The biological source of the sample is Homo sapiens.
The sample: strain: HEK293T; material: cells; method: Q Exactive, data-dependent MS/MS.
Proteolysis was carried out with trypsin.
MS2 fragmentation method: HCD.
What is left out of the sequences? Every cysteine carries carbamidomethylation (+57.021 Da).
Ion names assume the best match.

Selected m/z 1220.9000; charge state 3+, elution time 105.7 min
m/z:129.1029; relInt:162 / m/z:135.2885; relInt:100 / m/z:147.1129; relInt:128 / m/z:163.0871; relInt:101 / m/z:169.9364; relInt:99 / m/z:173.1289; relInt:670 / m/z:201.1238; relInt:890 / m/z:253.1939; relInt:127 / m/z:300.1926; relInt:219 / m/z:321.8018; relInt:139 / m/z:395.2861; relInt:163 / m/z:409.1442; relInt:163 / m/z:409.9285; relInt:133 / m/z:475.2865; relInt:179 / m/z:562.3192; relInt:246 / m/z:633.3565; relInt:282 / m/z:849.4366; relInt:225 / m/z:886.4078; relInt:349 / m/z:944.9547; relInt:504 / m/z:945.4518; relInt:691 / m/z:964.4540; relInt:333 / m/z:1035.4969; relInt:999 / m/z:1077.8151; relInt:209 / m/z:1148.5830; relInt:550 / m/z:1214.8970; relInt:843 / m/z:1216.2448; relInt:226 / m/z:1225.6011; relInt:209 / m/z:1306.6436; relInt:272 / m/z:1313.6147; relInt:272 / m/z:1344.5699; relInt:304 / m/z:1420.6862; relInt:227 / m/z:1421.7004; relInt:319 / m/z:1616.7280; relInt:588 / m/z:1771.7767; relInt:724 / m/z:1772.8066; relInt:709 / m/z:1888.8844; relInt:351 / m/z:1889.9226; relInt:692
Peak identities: y1 (147.11), y5 (475.29), y6 (562.32), y7 (633.36), y9 (849.44), y10 (964.45), y11 (1035.50), y12 (1148.58), y14 (1306.64), y15 (1420.69), y19 (1888.88), y19^2+ (944.95), b2 (201.12), b3 (300.19), b16 (1771.78), b16^2+ (886.41), y1-H2O (129.10), a2 (173.13), precursor-NH3^3+ (1214.90), y19^2+ isotope (945.45), y15 isotope (1421.70)
Best hit: SLVEPKEDEKGDDVDDPENQNSALADTDASGGLTK as its M+1 isotope
Match confidence: very likely
PTMs: none
Elemental formula: C149H239N41O66
Theoretical neutral mass: 3658.6606 Da
Explained intensity: 68%
Backbone bonds with an ion: 13 of 34
Organism: Homo sapiens
Measured neutral mass: 3659.678 Da (M+1 peak)